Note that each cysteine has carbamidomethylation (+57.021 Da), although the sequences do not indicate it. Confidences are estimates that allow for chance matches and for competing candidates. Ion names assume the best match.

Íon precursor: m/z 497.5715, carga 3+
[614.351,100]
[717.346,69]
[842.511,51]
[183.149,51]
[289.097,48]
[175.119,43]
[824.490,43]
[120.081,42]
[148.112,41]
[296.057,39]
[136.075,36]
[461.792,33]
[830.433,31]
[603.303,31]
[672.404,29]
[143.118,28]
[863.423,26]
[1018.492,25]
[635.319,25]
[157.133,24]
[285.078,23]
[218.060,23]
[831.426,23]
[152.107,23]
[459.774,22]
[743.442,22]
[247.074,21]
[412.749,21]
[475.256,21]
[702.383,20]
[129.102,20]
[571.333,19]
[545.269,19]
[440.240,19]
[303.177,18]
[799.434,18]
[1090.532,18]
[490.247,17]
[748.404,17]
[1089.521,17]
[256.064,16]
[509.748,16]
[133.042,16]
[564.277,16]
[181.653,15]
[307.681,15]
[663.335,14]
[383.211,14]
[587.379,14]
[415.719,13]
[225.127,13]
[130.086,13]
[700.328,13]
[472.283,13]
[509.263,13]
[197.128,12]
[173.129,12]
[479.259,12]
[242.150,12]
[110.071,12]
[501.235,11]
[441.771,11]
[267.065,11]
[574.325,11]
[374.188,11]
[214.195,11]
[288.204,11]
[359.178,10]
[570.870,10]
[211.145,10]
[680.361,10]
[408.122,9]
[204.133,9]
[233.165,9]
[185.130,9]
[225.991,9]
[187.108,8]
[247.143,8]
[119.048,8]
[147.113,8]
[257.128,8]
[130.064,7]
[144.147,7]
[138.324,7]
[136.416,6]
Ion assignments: 175.12 y1; 303.18 y2; 440.24 y3; 603.30 y4; 717.35 y5; 359.18 y5++; 830.43 y6; 415.72 y6++; 1018.49 y8; 509.75 y8++; 1089.52 y9; 545.27 y9++; 218.06 b2; 289.10 b3; 700.33 y5-NH3; 501.24 y8-NH3++; 133.04 a1; 242.15 internal GAI; 110.07 imm(H); 136.08 imm(Y); 1090.53 y9 isotope
First choice: CGAIAGMLNYHQR, probability 0.99
Modified residues: only the fixed ones; Error: +0.6 ppm; Bond coverage: 10 of 12; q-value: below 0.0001; From protein: Medium/long-chain-fatty-acid--CoA ligase FadD6 (fadD6, O05307); Residues: 120-132; Taxon: Mycobacterium tuberculosis; Stretches of unproven order: C1-G2, G6-M7

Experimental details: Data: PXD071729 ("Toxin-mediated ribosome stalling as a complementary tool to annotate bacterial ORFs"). organism=Mycobacterium tuberculosis H37Rv. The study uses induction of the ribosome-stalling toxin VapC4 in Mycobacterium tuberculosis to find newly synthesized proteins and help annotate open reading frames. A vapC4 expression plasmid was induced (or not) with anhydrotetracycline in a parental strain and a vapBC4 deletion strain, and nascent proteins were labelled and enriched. Protease used: trypsin. Mass spectrometer used: Orbitrap Eclipse.